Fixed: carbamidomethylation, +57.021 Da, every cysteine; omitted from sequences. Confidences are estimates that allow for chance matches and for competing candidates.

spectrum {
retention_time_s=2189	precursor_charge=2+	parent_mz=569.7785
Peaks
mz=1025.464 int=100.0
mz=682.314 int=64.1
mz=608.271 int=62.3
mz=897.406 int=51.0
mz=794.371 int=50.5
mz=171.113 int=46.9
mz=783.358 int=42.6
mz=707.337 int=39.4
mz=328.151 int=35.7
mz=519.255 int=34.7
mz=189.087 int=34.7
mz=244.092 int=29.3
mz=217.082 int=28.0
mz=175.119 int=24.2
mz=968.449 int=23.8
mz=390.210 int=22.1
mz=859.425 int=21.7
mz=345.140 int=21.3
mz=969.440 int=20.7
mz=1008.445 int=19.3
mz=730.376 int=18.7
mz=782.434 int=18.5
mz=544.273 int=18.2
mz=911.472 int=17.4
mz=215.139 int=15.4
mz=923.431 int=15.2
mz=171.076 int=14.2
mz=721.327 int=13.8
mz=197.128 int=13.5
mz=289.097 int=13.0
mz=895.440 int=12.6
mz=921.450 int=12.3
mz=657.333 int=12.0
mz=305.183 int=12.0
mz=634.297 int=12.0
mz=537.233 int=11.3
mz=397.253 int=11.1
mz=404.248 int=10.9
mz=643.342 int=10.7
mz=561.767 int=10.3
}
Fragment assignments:
mz,ion
175.12,y1
390.21,y3
519.26,y4
682.31,y5
783.36,y6
897.41,y7
968.45,y8
1025.46,y9
171.11,b2
1008.45,y9-NH3
189.09,int(ES-CO)
217.08,int(ES)
345.14,int(ESQ)
Candidates, best first: {"IGANTYESQR": "very strong, 99%"}
Formula: C47H75N15O18
Calculated mass: 1137.5415 Da
Intensity explained: 49%
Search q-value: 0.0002

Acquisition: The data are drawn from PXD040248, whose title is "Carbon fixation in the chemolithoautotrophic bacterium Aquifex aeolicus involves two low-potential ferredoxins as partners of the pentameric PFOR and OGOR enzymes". Material from Aquifex aeolicus was analysed. Recorded for this sample: strain: VF5; material: cells; medium: SME mineral medium with thiosulfate under H2/CO2; time: late exponential phase; extract: total protein extract (5% SDS), S-Trap digestion. The peptides result from digestion with trypsin. The instrument in this experiment was Q Exactive; ions were fragmented by HCD.